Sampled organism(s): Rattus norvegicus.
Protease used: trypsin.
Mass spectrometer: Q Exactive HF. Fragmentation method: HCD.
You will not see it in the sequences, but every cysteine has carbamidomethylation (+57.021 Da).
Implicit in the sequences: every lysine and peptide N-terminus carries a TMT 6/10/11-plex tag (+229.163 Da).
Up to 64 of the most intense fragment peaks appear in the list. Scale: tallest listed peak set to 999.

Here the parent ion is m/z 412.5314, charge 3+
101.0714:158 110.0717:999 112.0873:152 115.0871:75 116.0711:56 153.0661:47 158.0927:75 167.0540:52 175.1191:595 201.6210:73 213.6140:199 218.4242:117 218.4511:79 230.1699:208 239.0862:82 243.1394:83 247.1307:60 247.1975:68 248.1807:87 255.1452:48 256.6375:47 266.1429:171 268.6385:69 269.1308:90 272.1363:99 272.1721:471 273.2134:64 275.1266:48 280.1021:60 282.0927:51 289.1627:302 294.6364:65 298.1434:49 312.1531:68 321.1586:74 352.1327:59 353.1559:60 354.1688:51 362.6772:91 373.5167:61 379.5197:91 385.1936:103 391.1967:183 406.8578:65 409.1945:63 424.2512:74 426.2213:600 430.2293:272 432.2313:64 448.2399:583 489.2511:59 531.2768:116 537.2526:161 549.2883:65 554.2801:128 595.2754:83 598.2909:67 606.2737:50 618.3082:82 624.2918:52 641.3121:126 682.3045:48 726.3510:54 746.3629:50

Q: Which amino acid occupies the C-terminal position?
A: Arginine (R)

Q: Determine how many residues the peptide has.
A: The peptide is 7 residues long.

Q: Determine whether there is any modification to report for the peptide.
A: Yes. To be listed: dioxidation on W1 and oxidation on M2.

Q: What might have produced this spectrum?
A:
1. W[Dioxidation]M[Oxidation]SQHNR, probability 90%

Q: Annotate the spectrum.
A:
  101.0714 immonium Q
  110.0717 immonium H
  112.0873 immonium R-17
  158.0927 y1-17
  175.1191 y1
  213.6140 y3^2
  230.1699 tag ion
  269.1308 y4-17^2
  272.1363 y2-17
  289.1627 y2
  312.1531 y5-18^2
  321.1586 y5^2
  353.1559 int(SQH)
  391.1967 p-64^3
  406.8578 p-17^3
  409.1945 y3-17
  426.2213 y3
  448.2399 b1
  531.2768 b2-64
  537.2526 y4-17
  554.2801 y4
  595.2754 b2
  618.3082 b3-64
  624.2918 y5-17
  641.3121 y5
  682.3045 b3
  746.3629 b4-64

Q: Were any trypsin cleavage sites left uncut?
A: It has none.

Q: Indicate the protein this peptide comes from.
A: Platelet-activating factor acetylhydrolase IB subunit alpha2 (Pafah1b2, O35264), residues 24 to 30.

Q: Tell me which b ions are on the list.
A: b1, b2 and b3.